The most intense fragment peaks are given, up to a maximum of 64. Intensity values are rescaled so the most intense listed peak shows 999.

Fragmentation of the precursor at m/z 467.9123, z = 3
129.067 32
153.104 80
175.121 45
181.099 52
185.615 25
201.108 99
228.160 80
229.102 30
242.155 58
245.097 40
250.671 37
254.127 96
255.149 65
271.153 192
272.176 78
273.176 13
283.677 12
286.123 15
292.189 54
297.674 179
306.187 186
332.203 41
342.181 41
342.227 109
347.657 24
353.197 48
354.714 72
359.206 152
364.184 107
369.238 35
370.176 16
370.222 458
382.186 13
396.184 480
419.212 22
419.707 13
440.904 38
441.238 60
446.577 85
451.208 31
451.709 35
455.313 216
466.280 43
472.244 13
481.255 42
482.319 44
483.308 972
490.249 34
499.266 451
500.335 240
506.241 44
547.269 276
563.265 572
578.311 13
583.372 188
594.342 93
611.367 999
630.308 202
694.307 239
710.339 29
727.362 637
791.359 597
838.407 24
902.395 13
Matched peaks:
  175.121 y(1)
  185.615 b(3)++
  242.155 b(4)++
  245.097 int PM[+15.9949]
  254.127 b(2)-NH3
  255.149 y(2)-NH3
  271.153 b(2)
  272.176 y(2)
  297.674 b(5)-NH3++
  306.187 b(5)++
  342.181 y(3)-NH3
  342.227 a(3)
  347.657 y(6)++
  353.197 b(3)-NH3
  354.714 b(6)++
  359.206 y(3)
  364.184 y(7)-CH4SO++
  370.222 b(3)
  396.184 y(7)++
  446.577 precursor-CH4SO+++
  451.208 y(8)-H2O++
  451.709 y(8)-H2O++ iso1
  455.313 a(4)
  466.280 b(4)-NH3
  483.308 b(4)
  490.249 y(4)
  547.269 y(5)
  583.372 a(5)
  594.342 b(5)-NH3
  611.367 b(5)
  630.308 y(6)-CH4SO
  694.307 y(6)
  727.362 y(7)-CH4SO
  791.359 y(7)
  902.395 y(8)-NH3
Leading candidate: NRVIQPM[+15.9949]GMSPR, probability 0.60; alternatively NRVIQPMGM[+15.9949]SPR, probability 0.40
The site of the modification is ambiguous.
Source protein: Chaperone Ric-8A (RIC8A, Q9NPQ8); Residues: 493-504

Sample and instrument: Taxonomy: Homo sapiens. The proteins were cleaved with trypsin. The technique used to fragment the peptides was HCD.